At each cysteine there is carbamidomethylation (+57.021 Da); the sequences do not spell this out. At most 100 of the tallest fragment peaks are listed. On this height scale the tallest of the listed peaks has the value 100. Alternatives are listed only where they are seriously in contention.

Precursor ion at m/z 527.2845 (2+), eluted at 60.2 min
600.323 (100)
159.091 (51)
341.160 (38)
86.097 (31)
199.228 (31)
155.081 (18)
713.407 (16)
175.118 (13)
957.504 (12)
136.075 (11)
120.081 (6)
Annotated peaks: 175.12 (y1); 600.32 (y5); 713.41 (y6); 155.08 (b2); 341.16 (b3); 86.10 (immonium L/I); 159.09 (immonium W)
Suggested sequence: PGWLPAAWR
Confidence in the match: high, 99%
PTMs: none; Formula: C52H72N14O10; Calculated mass: 1052.5556 Da; Share of listed intensity explained: 82%; Cleavages seen: 4 of 8; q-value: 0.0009; Source protein: Solute carrier family 19 member 1 (SLC19A1, F1N2M7); Protein positions: 250-258; Measured neutral mass: 1052.554 Da

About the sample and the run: Sample from Bos taurus. Sample conditions: strain: TBL20 (BL20 infected with Theileria annulata Hissar); material: extracellular vesicles from culture supernatant; treatment: Theileria annulata infection; time: 12 hours conditioning; medium: RPMI with 20% EV-depleted fetal calf serum; extract: ultracentrifugation EV pellet, tryptic digest. The digestion used trypsin. What were the spectra measured on? Q Exactive.